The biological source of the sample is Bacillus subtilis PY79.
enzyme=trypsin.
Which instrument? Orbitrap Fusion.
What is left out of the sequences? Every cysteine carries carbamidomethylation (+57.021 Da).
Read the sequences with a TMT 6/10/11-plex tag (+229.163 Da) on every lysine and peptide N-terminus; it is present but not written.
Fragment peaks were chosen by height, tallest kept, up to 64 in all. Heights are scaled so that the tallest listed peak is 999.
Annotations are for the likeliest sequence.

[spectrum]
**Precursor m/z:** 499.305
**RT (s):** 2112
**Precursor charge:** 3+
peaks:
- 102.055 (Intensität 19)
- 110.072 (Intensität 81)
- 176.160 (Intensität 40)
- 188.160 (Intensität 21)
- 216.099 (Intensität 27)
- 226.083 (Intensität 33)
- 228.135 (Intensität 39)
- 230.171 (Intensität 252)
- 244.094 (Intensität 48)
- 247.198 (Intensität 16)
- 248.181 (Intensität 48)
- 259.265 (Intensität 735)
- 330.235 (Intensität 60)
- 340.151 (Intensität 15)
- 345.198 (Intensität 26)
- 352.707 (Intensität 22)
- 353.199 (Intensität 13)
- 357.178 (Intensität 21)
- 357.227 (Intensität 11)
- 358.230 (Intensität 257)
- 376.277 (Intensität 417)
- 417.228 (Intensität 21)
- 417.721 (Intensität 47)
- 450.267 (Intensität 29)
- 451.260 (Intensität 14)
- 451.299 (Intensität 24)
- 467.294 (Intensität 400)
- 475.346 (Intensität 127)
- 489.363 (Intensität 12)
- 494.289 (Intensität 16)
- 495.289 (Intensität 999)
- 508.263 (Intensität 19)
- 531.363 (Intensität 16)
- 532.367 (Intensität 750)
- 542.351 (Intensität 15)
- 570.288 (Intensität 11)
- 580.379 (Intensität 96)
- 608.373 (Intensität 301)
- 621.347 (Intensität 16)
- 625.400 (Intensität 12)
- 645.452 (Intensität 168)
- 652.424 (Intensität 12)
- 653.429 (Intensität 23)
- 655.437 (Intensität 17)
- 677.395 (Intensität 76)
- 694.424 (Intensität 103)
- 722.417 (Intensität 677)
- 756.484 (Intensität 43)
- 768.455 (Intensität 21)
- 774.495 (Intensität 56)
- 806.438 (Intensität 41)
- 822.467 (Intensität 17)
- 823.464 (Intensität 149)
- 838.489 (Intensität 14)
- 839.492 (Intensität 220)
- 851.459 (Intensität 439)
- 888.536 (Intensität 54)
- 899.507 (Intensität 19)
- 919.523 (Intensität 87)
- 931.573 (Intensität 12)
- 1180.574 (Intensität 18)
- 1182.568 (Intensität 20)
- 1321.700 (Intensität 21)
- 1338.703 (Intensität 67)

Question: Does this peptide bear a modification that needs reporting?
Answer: No.

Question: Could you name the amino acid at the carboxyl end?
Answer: Lysine, written K.

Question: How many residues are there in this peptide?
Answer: 9 residues in total.

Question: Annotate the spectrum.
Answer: 102.055 -> imm. E | 110.072 -> imm. H | 216.099 -> internal NE-CO | 226.083 -> internal NE-H2O | 228.135 -> internal LN | 230.171 -> intact tag | 244.094 -> internal NE | 330.235 -> a1 | 352.707 -> b4-H2O++ | 353.199 -> b4-NH3++ | 357.178 -> internal LNE | 358.230 -> b1 | 376.277 -> y1 | 417.228 -> b5-H2O++ | 417.721 -> b5-NH3++ | 467.294 -> a2 | 475.346 -> y2 | 495.289 -> b2 | 532.367 -> y3 | 580.379 -> a3 | 608.373 -> b3 | 645.452 -> y4 | 694.424 -> a4 | 722.417 -> b4 | 756.484 -> y5-H2O | 774.495 -> y5 | 823.464 -> a5 | 851.459 -> b5 | 888.536 -> y6

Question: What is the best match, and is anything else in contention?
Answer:
1. QHLNEIGVK: near certain